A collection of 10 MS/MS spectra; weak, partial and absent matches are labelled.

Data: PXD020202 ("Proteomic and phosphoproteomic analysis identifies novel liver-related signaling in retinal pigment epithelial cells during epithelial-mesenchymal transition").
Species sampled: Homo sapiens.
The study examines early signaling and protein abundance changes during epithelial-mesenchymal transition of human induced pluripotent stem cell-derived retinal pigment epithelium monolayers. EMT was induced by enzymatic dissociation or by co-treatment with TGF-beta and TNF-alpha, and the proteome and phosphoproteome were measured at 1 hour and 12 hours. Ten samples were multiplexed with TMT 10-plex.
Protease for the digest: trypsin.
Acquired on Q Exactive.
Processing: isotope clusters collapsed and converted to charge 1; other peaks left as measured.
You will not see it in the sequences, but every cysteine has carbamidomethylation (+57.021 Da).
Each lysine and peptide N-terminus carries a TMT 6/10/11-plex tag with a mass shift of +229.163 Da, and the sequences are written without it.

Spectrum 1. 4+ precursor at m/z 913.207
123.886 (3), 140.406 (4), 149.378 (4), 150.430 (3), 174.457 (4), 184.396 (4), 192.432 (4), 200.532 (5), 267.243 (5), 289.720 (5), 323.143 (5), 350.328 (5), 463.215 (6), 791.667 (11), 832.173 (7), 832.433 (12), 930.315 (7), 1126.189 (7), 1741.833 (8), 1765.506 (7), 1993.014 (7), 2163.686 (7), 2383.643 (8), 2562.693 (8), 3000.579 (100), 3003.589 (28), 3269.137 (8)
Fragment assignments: 832.433 = y9^2+, 1993.014 = y12-H3PO4
Top hit: TSFYSICNKPS(ph)YQKM(ox)PLFMS(ph)K
Conf.: 10%
Could also be: T(ph)SFYSICNKPSYQKMPLFM(ox)S(ph)K (5%); TS(ph)FYSICNKPSYQKM(ox)PLFMS(ph)K (5%); TSFY(ph)SICNKPSYQKM(ox)PLFMS(ph)K (5%)

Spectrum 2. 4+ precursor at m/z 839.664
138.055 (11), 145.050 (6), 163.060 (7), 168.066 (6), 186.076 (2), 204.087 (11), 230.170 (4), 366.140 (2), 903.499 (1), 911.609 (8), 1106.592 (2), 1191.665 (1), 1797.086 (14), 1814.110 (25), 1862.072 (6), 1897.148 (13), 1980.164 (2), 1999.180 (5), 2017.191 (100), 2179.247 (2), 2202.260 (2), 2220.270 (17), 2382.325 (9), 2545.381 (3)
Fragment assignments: none made
Top hit: no peptide assigned

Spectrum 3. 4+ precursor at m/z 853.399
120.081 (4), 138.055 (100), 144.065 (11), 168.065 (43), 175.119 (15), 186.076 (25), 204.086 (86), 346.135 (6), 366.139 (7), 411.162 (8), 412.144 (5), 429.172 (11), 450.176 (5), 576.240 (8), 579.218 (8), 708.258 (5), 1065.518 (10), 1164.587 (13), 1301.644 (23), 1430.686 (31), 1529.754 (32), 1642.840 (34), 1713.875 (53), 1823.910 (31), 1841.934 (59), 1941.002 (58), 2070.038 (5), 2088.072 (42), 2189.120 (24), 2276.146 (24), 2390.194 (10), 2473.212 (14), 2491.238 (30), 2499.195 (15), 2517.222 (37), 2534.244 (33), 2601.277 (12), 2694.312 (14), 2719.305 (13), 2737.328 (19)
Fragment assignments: none made
Top hit: none found

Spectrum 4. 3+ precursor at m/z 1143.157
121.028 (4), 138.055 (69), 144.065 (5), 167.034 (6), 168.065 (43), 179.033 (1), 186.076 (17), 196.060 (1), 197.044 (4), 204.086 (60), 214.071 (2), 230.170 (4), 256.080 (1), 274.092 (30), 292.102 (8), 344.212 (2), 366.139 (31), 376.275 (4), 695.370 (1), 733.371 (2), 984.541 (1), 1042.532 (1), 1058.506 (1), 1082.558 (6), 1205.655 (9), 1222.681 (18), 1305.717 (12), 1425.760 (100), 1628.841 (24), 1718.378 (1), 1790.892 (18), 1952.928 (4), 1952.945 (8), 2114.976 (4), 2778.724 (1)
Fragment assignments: none made
Top hit: none found

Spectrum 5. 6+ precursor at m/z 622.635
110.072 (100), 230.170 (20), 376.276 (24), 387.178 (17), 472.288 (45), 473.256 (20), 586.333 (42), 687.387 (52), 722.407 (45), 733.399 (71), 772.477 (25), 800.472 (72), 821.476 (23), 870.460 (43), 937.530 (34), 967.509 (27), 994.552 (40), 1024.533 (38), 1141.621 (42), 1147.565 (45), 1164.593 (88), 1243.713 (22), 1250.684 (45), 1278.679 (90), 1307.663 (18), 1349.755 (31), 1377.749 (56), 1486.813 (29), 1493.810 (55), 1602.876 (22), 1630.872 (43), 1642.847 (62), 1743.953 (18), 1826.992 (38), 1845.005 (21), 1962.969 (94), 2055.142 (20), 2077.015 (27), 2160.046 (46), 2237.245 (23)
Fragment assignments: none made
Top hit: unassigned

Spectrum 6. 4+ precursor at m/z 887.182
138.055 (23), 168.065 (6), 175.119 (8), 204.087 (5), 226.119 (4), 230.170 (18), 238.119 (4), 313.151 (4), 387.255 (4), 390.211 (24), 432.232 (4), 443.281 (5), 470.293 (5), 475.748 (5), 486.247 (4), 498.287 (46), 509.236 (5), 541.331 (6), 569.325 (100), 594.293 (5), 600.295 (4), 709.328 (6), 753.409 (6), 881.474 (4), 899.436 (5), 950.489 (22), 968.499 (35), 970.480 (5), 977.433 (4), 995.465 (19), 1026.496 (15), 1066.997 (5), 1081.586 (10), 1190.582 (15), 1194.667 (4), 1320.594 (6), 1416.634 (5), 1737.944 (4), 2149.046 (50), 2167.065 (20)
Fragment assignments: none made
Top hit: not identified

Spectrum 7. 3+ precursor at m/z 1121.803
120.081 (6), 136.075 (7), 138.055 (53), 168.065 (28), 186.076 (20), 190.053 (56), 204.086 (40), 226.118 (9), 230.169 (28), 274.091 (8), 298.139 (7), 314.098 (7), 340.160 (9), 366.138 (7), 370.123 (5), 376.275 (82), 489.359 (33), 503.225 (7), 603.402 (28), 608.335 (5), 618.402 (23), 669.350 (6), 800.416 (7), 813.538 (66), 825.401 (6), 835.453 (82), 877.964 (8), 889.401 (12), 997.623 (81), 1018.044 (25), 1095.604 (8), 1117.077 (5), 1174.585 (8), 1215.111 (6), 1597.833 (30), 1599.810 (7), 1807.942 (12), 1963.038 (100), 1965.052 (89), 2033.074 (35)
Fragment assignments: none made
Top hit: unidentified

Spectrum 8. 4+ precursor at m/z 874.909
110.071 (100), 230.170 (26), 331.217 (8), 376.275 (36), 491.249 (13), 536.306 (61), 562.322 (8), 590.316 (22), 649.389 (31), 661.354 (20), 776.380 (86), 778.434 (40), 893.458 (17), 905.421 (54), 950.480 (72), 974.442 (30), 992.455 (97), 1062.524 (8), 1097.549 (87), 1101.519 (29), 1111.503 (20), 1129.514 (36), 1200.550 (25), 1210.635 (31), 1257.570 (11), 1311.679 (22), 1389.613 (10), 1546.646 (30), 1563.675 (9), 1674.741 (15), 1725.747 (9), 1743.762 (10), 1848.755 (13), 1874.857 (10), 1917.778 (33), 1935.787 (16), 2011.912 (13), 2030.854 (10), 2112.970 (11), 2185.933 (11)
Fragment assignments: none made
Top hit: unassigned

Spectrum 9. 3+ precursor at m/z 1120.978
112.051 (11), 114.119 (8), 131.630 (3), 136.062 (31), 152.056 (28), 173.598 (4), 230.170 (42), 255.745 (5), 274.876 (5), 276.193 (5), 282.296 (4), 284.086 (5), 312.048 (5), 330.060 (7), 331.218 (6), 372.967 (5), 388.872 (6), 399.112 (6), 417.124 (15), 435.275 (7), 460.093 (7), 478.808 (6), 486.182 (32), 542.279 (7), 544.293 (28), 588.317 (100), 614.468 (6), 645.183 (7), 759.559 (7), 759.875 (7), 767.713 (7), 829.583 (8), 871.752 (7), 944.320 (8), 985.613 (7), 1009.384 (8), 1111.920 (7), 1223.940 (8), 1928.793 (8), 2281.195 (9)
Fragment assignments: none made
Top hit: unassigned

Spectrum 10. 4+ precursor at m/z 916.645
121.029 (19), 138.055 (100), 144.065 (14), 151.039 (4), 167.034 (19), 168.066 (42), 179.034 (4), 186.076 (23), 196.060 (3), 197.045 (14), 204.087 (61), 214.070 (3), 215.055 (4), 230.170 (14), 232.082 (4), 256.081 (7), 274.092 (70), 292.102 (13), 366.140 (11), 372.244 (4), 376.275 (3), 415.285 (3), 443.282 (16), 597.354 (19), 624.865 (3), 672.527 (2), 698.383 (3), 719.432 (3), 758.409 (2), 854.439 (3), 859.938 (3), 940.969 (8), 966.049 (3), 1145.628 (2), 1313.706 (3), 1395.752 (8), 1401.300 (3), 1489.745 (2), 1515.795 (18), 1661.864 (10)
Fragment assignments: none made
Top hit: unknown